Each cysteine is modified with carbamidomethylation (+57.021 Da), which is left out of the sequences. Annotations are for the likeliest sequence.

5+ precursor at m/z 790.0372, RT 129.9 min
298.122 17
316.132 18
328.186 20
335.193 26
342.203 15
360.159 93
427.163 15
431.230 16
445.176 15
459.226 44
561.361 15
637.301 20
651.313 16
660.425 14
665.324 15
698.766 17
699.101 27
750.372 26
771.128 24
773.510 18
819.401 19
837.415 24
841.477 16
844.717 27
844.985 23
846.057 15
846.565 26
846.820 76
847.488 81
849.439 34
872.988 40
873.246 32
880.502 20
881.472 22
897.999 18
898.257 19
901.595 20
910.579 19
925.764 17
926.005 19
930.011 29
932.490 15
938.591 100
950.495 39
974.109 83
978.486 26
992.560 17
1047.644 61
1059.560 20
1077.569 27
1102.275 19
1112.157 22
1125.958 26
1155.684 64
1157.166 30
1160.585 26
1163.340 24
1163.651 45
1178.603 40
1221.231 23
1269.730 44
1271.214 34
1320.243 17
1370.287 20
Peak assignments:
- 335.193: y3+ +STK
- 561.361: y5+ +LL
- 660.425: y6+ +V
- 773.510: y7+ +L
- 901.595: y8+ +K
- 846.057: y15++
- 938.591: y17++ +GQ
- 974.109: y18++ +A
- 1047.644: y19++ +F
- 698.766: y19+++
- 1112.157: y20++ +E
- 1155.684: y21++ +S
- 1269.730: y23++ +PM
- 846.820: y23+++
- 1320.243: y24++ +T
- 880.502: y24+++
- 360.159: b3+ +MVE
- 459.226: b4+ +V
- 431.230: a4+
- 298.122: int(PMS-H2O)
- 316.132: int(PMS)
- 328.186: int(VEV)
- 342.203: int(EVL)
- 445.176: int(PMSE)
- 699.101: y19+++ iso1
- 846.565: y15++ iso1
First choice: MVEVLAEEAHVVTPMSEFAGQIHAIVKQKLVLLSTK
Probability: 90%
Modified residues: none; Molecular formula: C178H297N45O51S2; Theoretical neutral mass: 3945.1472 Da; Precursor error: +0.6 ppm; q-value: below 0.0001; Protein match: Vitellogenin (NEMVEDRAFT_v1g205229, A7S177); Residues: 308-343

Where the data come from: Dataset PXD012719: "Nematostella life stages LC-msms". Biological source: Nematostella vectensis. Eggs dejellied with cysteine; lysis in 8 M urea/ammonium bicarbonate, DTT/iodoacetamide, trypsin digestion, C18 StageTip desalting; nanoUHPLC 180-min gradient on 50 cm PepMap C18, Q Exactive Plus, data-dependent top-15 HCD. Enzyme used for proteolysis: trypsin. How were the ions fragmented? By HCD.